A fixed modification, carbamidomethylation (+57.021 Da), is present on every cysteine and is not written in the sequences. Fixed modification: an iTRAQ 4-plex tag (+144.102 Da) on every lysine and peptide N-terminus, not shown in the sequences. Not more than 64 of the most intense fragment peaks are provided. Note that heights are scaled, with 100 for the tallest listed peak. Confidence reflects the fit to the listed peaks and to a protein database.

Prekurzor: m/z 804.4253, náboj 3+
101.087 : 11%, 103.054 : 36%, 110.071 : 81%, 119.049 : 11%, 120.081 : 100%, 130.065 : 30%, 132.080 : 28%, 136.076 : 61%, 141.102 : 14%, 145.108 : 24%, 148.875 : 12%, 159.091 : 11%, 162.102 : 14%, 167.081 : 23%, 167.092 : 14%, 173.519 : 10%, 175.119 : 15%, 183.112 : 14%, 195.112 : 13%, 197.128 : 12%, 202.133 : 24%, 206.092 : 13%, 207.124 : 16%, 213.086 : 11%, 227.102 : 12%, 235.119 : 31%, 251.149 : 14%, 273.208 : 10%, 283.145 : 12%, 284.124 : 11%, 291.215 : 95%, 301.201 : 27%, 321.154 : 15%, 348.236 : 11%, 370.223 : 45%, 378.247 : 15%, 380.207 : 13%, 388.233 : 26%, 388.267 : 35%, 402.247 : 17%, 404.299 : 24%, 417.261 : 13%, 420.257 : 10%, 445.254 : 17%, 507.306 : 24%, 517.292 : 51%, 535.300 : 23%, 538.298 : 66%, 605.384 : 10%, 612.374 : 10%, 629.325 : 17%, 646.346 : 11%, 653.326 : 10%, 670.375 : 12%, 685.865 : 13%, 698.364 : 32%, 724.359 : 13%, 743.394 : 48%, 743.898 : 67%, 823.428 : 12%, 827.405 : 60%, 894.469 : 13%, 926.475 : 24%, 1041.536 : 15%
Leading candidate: GVSFYEVPPHLFAVADTVYR
Estimated confidence: near certain
Chemical formula: C112[13C]3H167N26[15N]O30 | Share of listed intensity explained: 65% | Bonds covered: 16 of 19 | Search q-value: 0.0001 | From protein: Unconventional myosin-Ic (MYO1C, O00159) | Residues: 106-125 | Protein's organism: Homo sapiens | Stretches of unproven order: T17-Y19
What each peak is:
immonium H 110.071
immonium F 120.081
immonium Y 136.076
intact tag 145.108
y1 175.119
int PP 195.112
int VP 197.128
b1 202.133
int PH-CO 207.124
int PH 235.119
int HL 251.149
a2 273.208
b2 301.201
y2-NH3 321.154
b3-H2O 370.223
b3 388.233
int PPHL 445.254
a4 507.306
b4-H2O 517.292
b4 535.300
y4 538.298
b10^2 629.325
y11^2 646.346
y5 653.326
b11^2 685.865
b5 698.364
y6 724.359
y13^2 743.394
y13^2 M+1 743.898
y7 823.428
b6 827.405
y8 894.469
b7 926.475
y9 1041.536

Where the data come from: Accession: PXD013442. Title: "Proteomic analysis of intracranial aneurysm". Material from Homo sapiens was analysed. Sample conditions: material: brain vessel tissue; groups in itraq mix: control and three intracranial aneurysm subgroups (pooled). Cleavage enzyme: trypsin. Note that the data were acquired on LTQ Orbitrap with HCD fragmentation.